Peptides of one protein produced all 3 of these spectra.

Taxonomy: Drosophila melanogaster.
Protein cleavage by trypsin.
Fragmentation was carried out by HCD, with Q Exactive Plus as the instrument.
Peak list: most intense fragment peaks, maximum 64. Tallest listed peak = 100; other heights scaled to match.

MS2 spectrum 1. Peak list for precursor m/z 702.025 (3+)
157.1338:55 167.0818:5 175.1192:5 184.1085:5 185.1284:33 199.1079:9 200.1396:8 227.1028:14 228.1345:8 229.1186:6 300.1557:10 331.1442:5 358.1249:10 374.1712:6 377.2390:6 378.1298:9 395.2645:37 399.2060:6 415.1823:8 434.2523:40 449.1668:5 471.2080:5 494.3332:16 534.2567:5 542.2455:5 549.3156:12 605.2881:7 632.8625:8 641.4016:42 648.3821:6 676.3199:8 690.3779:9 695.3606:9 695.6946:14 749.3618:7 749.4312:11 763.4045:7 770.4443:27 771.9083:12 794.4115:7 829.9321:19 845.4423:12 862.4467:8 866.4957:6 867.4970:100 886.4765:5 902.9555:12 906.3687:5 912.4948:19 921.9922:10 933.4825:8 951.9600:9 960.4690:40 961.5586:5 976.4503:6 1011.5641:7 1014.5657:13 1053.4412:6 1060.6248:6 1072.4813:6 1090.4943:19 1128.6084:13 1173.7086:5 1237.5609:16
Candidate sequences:
#1 ALDDFYDK[Label:13C(6)15N(2)]NFPEFVPLR[Label:13C(6)15N(4)] - 99%
Peak labels: 157.1338 [a2], 185.1284 [b2], 199.1079 [internal PE-28], 227.1028 [internal PE], 229.1186 [internal LD], 300.1557 [b3], 374.1712 [internal FPE], 378.1298 [internal DDF], 395.2645 [y3], 415.1823 [b4], 434.2523 [y7(2+)], 494.3332 [y4], 632.8625 [y10(2+)], 641.4016 [y5], 690.3779 [y11(2+)], 770.4443 [y6], 771.9083 [y12(2+)], 845.4423 [y13(2+)], 867.4970 [y7], 902.9555 [y14(2+)], 951.9600 [b16-17(2+)], 960.4690 [b16(2+)], 976.4503 [b8], 1014.5657 [y8], 1072.4813 [b9-18], 1090.4943 [b9], 1128.6084 [y9], 1237.5609 [b10]

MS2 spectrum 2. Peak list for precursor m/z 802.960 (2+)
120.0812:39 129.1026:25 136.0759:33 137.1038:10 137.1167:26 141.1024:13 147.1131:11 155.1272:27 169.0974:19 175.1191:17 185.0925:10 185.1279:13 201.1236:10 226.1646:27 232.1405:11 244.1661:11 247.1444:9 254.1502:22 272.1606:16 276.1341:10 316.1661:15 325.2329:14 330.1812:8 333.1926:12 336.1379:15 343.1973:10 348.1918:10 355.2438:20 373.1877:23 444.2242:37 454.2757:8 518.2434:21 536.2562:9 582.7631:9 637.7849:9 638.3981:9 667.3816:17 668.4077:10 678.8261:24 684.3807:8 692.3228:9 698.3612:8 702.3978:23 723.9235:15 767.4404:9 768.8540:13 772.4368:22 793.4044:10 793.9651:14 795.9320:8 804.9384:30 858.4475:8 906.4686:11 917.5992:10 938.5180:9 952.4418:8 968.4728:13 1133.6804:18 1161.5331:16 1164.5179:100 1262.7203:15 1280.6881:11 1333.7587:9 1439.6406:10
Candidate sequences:
#1 ASLAETDK[Label:13C(6)15N(2)]ITLEVAK[Label:13C(6)15N(2)] - 99%
Peak labels: 137.1167 [y1-18], 155.1272 [y1], 226.1646 [y2], 244.1661 [a3], 254.1502 [b3-18], 272.1606 [b3], 325.2329 [y3], 343.1973 [b4], 454.2757 [y4], 667.3816 [y12(2+)], 668.4077 [y6], 723.9235 [y13(2+)], 767.4404 [y14(2+)], 917.5992 [y8], 1133.6804 [y10], 1262.7203 [y11], 1280.6881 [b12], 1333.7587 [y12]

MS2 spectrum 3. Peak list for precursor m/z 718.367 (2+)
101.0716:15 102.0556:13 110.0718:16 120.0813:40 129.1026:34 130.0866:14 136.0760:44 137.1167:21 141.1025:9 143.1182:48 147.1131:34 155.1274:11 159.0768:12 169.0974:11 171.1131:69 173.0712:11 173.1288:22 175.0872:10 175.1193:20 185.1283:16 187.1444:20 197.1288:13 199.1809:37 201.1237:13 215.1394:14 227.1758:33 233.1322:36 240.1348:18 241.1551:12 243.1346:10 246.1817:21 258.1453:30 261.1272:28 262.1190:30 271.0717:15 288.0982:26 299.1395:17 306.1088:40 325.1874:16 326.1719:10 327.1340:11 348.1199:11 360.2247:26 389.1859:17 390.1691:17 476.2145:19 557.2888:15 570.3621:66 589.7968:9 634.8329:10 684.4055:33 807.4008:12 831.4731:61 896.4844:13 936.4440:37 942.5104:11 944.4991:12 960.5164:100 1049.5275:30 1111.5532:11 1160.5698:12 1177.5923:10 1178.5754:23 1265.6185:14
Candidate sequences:
#1 VASW[Dioxidation]EFNPLNVK - 90%
Peak labels: 102.0556 [Imm-E], 120.0813 [Imm-F], 129.1026 [y1-18], 130.0866 [y1-17], 143.1182 [a2], 147.1131 [y1], 159.0768 [internal AS], 171.1131 [b2], 240.1348 [b3-18], 246.1817 [y2], 258.1453 [b3], 262.1190 [internal FN], 288.0982 [internal SW[Dioxidation]-18], 306.1088 [internal SW[Dioxidation]], 325.1874 [internal NPL], 348.1199 [internal W[Dioxidation]E], 360.2247 [y3], 476.2145 [b4], 570.3621 [y5], 589.7968 [y9(2+)], 684.4055 [y6], 831.4731 [y7], 942.5104 [y8-18], 960.5164 [y8], 1160.5698 [y9-18], 1178.5754 [y9], 1265.6185 [y10]

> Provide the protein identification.
V-type proton ATPase catalytic subunit A isoform 2 (Vha68-2, Q27331).

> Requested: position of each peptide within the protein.
VASWEFNPLNVK (128-139), ALDDFYDKNFPEFVPLR (457-473), ASLAETDKITLEVAK (496-510).

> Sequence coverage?
Of the 614 residues in the protein, the peptides cover 44, or 7%.